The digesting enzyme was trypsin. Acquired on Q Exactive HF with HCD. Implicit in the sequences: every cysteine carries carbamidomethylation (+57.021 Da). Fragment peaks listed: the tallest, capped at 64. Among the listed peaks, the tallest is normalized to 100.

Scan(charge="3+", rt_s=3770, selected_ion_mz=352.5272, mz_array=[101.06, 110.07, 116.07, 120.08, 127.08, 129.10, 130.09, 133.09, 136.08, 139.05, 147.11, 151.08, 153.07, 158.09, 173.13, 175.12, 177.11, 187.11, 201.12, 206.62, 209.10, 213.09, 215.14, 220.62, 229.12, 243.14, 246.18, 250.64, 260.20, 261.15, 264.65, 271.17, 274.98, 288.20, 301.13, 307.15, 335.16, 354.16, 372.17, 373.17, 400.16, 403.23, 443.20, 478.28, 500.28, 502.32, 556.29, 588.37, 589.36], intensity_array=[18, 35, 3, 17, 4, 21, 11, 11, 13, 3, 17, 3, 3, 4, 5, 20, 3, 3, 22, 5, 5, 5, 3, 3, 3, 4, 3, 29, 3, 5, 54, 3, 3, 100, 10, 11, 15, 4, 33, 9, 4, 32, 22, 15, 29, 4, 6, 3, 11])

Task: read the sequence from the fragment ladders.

Given a precursor m/z of 352.5272 and a charge of 3+, the neutral mass equals 1054.560 Da.

y series | from C-terminus | start H2O + H+ (19.018):
y1 175.12: +156.10 = R
y2 288.20: +113.08 = L/I
y3 403.23: +115.03 = D
y4 500.28: +97.05 = P
Mass difference, last y ion to MH+: 555.29 = residues not identified by this step

b ions in order from the N-terminus, measured from a proton (1.007):
b 372.17: +371.16 = residues not identified by this step
b 443.20: +71.03 = A
b 556.29: +113.09 = L/I

That gives [371.16 Da]ALPDLR; these steps do not settle the rest. Read L as L or I.

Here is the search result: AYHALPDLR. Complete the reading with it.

The gap of 371.16 is AYH, calculated 371.159.
The whole peptide comes to 1054.556 Da, against 1054.560 measured.

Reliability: secure
Ion assignments: y2 (288.20), imm H (110.07), b3 (372.17), y3 (403.23), y4 (500.28), y4^2 (250.64), DL-28 internal (201.12), b4 (443.20), y1 (175.12), imm Y (136.08), YH internal (301.13), b5 (556.29), HA internal (209.10), PD internal (213.09), y1-17 (158.09), b3-18 (354.16), y2-17 (271.17), DL internal (229.12)